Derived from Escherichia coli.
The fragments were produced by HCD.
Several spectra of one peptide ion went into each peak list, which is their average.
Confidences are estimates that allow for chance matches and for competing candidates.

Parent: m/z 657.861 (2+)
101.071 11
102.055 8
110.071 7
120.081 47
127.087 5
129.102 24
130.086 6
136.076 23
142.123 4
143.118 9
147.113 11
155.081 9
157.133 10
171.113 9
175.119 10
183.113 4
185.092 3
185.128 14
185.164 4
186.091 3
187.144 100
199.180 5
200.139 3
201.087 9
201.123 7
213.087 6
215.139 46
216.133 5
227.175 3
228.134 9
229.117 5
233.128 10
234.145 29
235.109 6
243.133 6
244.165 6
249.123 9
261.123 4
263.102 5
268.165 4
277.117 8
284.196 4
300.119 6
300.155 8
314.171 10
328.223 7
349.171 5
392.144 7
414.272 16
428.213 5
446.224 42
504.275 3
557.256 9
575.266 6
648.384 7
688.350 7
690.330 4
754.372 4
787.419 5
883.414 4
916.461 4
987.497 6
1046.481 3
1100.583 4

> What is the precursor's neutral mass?
Subtract 1.00728 from the m/z and multiply the result by 2: 1313.707 Da.

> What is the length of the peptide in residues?
The peptide is 12 residues long.

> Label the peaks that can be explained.
147.11 y1+ +K; 234.15 y2+ +S; 349.17 y3+ +D; 446.22 y4+ +P; 575.27 y5+ +E; 688.35 y6+ +I; 787.42 y7+ +V; 916.46 y8+ +E; 987.50 y9+ +A; 1100.58 y10+ +L; 215.14 b2+ +TI; 328.22 b3+ +L; 129.10 y1-H2O+; 130.09 y1-NH3+; 216.13 y2-H2O+; 428.21 y4-H2O+; 557.26 y5-H2O+; 187.14 a2+; 157.13 internal LA-CO; 185.09 internal PD-CO; 185.13 internal LA; 199.18 internal IL-CO; 201.09 internal AE; 201.12 internal EV-CO; 213.09 internal PD; 227.18 internal IL; 229.12 internal EV; 243.13 internal IE; 300.12 internal PDS; 300.16 internal AEV; 314.17 internal LAE; 102.06 immonium E

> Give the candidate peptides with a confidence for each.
{"TILAEVIEPDSK": "99%"}

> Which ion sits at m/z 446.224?
The ion observed at m/z 446.224 is y4+. It represents the last 4 residues (PDSK), charge 1+.